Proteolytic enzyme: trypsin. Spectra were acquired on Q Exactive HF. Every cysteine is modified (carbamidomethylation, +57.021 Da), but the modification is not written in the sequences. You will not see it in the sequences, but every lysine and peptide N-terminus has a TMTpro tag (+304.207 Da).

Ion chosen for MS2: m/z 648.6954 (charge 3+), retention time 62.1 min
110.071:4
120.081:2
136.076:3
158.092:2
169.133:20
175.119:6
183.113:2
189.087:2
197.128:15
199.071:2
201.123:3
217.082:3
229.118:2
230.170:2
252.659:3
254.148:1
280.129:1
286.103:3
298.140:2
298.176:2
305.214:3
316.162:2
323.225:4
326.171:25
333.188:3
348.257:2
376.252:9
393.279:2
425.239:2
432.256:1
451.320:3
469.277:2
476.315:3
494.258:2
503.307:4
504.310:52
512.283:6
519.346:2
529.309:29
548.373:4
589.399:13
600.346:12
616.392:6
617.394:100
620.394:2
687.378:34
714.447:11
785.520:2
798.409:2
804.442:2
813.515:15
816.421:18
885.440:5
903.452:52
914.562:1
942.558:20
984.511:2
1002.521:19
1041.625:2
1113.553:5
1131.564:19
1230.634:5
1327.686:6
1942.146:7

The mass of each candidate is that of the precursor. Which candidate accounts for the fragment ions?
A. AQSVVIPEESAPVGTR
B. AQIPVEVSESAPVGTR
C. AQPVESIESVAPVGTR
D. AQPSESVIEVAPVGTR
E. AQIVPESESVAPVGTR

Option: B; peptide: AQIPVEVSESAPVGTR. How many b and y ions match? 9 for A, 19 for B, 7 for C, 7 for D and 13 for E.

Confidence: 99%
Explained peaks: b3 = 617.394, b2 = 504.310, y9 = 903.452, y7 = 687.378, y5 = 529.309, PVE internal = 326.171, b6 = 942.558, PV-CO internal = 169.133, y11 = 1131.564, y10 = 1002.521, y8 = 816.421, b5 = 813.515, PV internal = 197.128, a3 = 589.399, y6 = 600.346, b4 = 714.447, b1 = 376.252, y5-NH3 = 512.283, y1 = 175.119, y13 = 1327.686, y11-H2O = 1113.553, y12 = 1230.634, y9-H2O = 885.440, VE-CO internal = 201.123, y3 = 333.188, a2 = 476.315, SE internal = 217.082, cleaved tag = 305.214, y8-H2O = 798.409, a5 = 785.520, PVEV internal = 425.239, y3-NH3 = 316.162, VE internal = 229.118, y1-NH3 = 158.092, SE-H2O internal = 199.071, b7 = 1041.625, y10-H2O = 984.511, SE-CO internal = 189.087, a1 = 348.257, a6 = 914.562, PVG internal = 254.148, y4 = 432.256